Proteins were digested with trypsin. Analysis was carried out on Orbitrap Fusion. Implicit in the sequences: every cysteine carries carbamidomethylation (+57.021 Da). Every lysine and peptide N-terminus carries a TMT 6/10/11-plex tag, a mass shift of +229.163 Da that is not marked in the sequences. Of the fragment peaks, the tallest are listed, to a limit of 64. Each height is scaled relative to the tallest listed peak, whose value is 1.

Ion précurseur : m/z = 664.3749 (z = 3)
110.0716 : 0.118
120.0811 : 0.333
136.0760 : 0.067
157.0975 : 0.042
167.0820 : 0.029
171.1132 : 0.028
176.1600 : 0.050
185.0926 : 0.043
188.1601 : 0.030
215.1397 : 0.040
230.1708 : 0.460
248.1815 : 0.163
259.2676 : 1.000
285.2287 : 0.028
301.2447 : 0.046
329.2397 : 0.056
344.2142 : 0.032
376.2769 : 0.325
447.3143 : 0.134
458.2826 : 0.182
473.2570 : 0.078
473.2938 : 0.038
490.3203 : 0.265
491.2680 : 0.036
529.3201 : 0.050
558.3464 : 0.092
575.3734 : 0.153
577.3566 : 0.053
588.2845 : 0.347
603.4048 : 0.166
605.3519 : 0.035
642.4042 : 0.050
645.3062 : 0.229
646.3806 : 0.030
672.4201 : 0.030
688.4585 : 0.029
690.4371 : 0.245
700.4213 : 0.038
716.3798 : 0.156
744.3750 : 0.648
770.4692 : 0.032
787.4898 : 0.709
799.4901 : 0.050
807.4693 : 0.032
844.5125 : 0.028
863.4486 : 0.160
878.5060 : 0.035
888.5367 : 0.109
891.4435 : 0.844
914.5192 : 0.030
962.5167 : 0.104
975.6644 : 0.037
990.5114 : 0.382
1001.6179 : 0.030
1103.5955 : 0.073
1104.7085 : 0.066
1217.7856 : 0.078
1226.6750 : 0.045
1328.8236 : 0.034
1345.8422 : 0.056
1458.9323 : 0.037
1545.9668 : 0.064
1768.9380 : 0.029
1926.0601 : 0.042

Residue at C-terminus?
The residue is lysine (K).

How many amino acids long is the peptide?
It has 14 residues.

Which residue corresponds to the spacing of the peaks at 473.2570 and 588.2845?
Gap of 115.0275 observed, consistent with residue mass 115.0269 for asparagine (N) with deamidation.

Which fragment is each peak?
y1+ at 376.2769 | y2+ at 490.3203 | y3+ at 603.4048 | y4+ at 690.4371 | y5+ at 787.4898 | y6+ at 888.5367 | y7+ at 1001.6179 | b1+ at 344.2142 | b2+ at 473.2570 | b3+ at 588.2845 | b4+ at 645.3062 | b5+ at 744.3750 | b6+ at 891.4435 | b7+ at 990.5114 | b8+ at 1103.5955 | y2-NH3+ at 473.2938 | y4-H2O+ at 672.4201 | y5-NH3+ at 770.4692 | y10-H2O+ at 1328.8236 | a5+ at 716.3798 | a6+ at 863.4486 | a7+ at 962.5167 | int GV at 157.0975 | int PS-H2O at 167.0820 | int PS at 185.0926 | int LT at 215.1397 | Imm-F at 120.0811 | whole tag at 230.1708

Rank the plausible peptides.
NEN(+0.98)GVFVLTPSLNK
Estimated probability: 0.99

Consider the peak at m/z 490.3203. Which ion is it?
m/z 490.3203: y2+, the last 2 residues (NK), charge 1+.

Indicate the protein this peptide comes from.
Sporulation protein YdcC (ydcC, P96619), residues 93 to 106.

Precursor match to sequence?
Error in ppm: -5.6 (calculated m/z 664.3786).